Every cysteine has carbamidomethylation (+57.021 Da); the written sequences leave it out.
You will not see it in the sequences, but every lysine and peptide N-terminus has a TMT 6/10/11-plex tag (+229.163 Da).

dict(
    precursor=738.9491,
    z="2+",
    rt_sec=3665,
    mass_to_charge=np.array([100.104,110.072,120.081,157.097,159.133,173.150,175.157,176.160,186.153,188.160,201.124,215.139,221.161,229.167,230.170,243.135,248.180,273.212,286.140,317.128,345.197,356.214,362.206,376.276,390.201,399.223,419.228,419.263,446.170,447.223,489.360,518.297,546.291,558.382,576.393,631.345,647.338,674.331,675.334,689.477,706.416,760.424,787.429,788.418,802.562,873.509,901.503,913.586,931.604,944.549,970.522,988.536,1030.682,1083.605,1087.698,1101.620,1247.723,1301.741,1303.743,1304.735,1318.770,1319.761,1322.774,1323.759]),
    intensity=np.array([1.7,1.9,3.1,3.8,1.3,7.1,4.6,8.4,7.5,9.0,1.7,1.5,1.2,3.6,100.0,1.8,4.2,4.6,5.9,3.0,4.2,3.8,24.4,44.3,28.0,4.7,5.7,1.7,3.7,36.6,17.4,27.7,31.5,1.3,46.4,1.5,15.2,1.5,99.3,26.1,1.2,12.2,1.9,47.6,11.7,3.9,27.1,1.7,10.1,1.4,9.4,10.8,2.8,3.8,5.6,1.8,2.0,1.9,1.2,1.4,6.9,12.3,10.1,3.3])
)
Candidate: CGVEIISLK, 0.99
Modified residues: only the fixed ones | Chemical formula: C60[13C]8H119N13[15N]2O18S | Calculated mass: 1475.8787 Da | Mass error: +3.3 ppm | Share of listed intensity explained: 85% | Backbone bonds with an ion: 8 of 8 | Organism: Mus musculus
Marked peaks: internal-GV at 157.097 | internal-IS at 201.124 | internal-EI-CO at 215.139 | intact tag at 230.170 | internal-EI at 243.135 | internal-GVE at 286.140 | a(1) at 362.206 | y(1) at 376.276 | b(1) at 390.201 | internal-GVEI at 399.223 | a(2) at 419.228 | b(2) at 447.223 | y(2) at 489.360 | a(3) at 518.297 | b(3) at 546.291 | y(3)-H2O at 558.382 | y(3) at 576.393 | a(4) at 647.338 | b(4) at 675.334 | y(4) at 689.477 | a(5) at 760.424 | b(5) at 788.418 | y(5) at 802.562 | a(6) at 873.509 | b(6) at 901.503 | y(6)-H2O at 913.586 | y(6) at 931.604 | b(7)-H2O at 970.522 | b(7) at 988.536 | y(7) at 1030.682 | b(8)-H2O at 1083.605 | y(8) at 1087.698 | b(8) at 1101.620

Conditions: Sampled organism(s): Mus musculus. Sample details: material: skeletal muscle. Digestion: trypsin. The measurements were made on Q Exactive HF.